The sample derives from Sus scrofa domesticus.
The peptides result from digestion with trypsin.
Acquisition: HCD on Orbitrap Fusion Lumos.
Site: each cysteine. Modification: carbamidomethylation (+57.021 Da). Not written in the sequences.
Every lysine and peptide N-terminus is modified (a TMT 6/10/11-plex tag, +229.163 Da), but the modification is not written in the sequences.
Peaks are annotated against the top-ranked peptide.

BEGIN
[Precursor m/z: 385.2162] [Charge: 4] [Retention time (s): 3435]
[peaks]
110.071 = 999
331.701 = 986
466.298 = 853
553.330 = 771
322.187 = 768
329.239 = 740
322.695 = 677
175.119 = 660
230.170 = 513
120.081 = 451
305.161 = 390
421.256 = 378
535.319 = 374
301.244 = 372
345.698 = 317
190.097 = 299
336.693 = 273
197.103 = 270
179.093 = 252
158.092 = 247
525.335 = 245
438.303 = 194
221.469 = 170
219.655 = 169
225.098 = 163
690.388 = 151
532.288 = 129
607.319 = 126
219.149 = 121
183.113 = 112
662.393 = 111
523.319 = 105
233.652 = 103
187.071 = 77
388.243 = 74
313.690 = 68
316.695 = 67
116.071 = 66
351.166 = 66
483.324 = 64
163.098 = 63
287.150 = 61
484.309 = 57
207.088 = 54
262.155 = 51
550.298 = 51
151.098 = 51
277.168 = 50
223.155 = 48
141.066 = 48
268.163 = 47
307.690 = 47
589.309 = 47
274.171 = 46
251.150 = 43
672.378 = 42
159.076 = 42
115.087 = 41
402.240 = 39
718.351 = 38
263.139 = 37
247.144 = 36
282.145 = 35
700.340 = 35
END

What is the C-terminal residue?
R, arginine.

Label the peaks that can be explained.
175.12: y1 +R | 322.19: y2 +F | 421.26: y3 +V | 550.30: y4 +E | 607.32: y5 +G | 329.24: b1 +V | 466.30: b2 +H | 233.65: b2^2 | 553.33: b3 +S | 277.17: b3^2 | 690.39: b4 +H | 345.70: b4^2 | 402.24: b5^2 +L | 158.09: y1-NH3 | 305.16: y2-NH3 | 532.29: y4-H2O | 589.31: y5-H2O | 718.35: y6-NH3 | 535.32: b3-H2O | 268.16: b3-H2O^2 | 672.38: b4-H2O | 336.69: b4-H2O^2 | 301.24: a1 | 438.30: a2 | 525.34: a3 | 662.39: a4 | 159.08: GE-CO internal | 187.07: GE internal | 197.10: HS-CO internal | 207.09: HS-H2O internal | 219.15: VF-CO internal | 223.16: HL-CO internal | 225.10: HS internal | 247.14: VF internal | 251.15: HL internal | 110.07: imm H | 120.08: imm F | 230.17: whole tag

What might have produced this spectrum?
{"VHSHLQGEVFR": "99%"}